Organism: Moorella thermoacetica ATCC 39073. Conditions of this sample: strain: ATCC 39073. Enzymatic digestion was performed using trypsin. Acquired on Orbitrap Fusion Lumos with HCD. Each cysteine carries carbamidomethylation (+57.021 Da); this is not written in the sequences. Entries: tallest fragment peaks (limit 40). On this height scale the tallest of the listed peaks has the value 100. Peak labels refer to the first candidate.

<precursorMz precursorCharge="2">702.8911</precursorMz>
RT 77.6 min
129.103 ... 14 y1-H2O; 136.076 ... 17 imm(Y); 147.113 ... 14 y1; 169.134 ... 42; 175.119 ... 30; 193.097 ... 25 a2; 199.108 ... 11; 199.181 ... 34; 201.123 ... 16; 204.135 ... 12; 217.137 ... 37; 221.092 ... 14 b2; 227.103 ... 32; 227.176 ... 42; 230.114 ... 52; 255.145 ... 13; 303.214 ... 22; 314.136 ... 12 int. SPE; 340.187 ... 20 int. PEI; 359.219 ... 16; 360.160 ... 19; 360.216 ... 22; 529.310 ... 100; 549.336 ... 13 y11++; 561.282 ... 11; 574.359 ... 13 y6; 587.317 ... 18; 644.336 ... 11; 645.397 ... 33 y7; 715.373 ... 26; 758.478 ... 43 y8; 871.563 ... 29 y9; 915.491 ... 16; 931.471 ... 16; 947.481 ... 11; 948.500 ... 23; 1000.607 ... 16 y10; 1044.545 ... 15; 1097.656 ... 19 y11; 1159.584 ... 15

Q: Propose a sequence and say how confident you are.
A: {"GYSPEIIAAATAIK": "99%"}

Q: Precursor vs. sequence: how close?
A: The m/z should be 702.8903 in theory, so the error is +1.1 ppm.